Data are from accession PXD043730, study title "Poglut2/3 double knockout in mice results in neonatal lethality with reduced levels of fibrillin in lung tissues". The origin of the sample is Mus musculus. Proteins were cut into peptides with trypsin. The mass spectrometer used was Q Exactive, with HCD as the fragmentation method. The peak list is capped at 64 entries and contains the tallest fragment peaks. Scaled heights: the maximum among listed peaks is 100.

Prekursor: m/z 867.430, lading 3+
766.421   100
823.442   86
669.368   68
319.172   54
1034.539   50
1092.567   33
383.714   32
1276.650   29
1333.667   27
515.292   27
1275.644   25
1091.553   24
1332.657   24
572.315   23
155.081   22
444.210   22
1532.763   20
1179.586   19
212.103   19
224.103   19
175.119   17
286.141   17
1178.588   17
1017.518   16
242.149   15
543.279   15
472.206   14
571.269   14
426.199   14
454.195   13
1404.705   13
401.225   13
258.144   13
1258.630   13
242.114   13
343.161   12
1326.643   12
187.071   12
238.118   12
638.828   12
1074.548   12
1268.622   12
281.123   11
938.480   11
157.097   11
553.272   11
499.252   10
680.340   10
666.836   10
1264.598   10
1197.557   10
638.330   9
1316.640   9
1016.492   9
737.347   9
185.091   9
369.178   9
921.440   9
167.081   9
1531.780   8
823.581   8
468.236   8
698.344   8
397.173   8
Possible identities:
1) GEN[Deamidated]GIVGPTGSVGAAGPSGPNGPPGPVGSR | 95%
PTMs: deamidation on N3; Formula: C109H174N34O40; Calculated monoisotopic mass: 2599.2627 Da; Explained intensity: 76%; Cleavages seen: 16 of 29; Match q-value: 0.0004; Protein: Collagen alpha-2(I) chain (Col1a2, Q01149); Location: 754-783; Measured neutral mass: 2599.268 Da
Peak identities:
| m/z | ion |
|---|---|
| 155.08 | internal GP |
| 157.10 | internal VG |
| 167.08 | internal PS-H2O |
| 175.12 | y1 |
| 185.09 | internal PS |
| 187.07 | b2 |
| 212.10 | internal PN |
| 224.10 | internal GPS-H2O |
| 242.11 | internal GPS |
| 286.14 | internal N[Deamidated]GI |
| 319.17 | y3 |
| 343.16 | internal PTGS |
| 383.71 | y8 2+ |
| 444.21 | a5 |
| 454.20 | b5-H2O |
| 472.21 | b5 |
| 499.25 | internal PTGSVG |
| 515.29 | y5 |
| 543.28 | a6 |
| 571.27 | b6 |
| 572.32 | y6 |
| 638.33 | y14 2+ |
| 638.83 | y14 2+ iso1 |
| 666.84 | y15 2+ |
| 669.37 | y7 |
| 766.42 | y8 |
| 823.44 | y9 |
| 938.48 | y22 2+ |
| 1017.52 | y11-NH3 |
| 1034.54 | y11 |
| 1091.55 | y12 |
| 1178.59 | y13 |
| 1179.59 | y13 iso1 |
| 1258.63 | y14-NH3 |
| 1268.62 | b15 |
| 1275.64 | y14 |
| 1276.65 | y14 iso1 |
| 1332.66 | y15 |
| 1333.67 | y15 iso1 |